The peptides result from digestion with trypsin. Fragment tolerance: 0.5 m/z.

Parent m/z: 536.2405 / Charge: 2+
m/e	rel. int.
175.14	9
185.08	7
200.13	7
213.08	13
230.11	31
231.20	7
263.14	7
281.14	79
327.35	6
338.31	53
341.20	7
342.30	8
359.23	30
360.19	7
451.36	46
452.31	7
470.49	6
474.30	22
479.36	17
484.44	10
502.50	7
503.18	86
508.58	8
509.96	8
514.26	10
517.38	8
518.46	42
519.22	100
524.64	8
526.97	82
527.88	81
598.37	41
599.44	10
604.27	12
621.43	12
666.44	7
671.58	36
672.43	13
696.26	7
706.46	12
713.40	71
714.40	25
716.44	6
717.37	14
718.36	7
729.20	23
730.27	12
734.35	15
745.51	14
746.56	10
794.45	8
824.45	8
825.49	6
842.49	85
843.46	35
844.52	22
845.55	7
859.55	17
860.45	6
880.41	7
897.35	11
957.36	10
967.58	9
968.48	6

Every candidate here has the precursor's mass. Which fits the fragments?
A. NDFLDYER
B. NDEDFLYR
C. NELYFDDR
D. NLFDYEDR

Pick B, NDEDFLYR.

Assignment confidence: 0.99
Annotated peaks: {"842.49": "y6+", "526.97": "prec-H2O++", "713.40": "y5+", "338.31": "y2+", "451.36": "y3+", "598.37": "y4+", "843.46": "y6+ iso1", "230.11": "b2+", "359.23": "b3+", "714.40": "y5+ iso1", "474.30": "b4+", "479.36": "y7++", "734.35": "b6+", "717.37": "b6-NH3+", "213.08": "b2-NH3+", "604.27": "b5-NH3+", "621.43": "b5+", "897.35": "b7+", "957.36": "y7+", "599.44": "y4+ iso1", "175.14": "y1+", "824.45": "y6-H2O+", "342.30": "b3-NH3+", "452.31": "y3+ iso1", "880.41": "b7-NH3+", "718.36": "b6-NH3+ iso1", "360.19": "b3+ iso1", "341.20": "b3-H2O+", "716.44": "b6-H2O+"}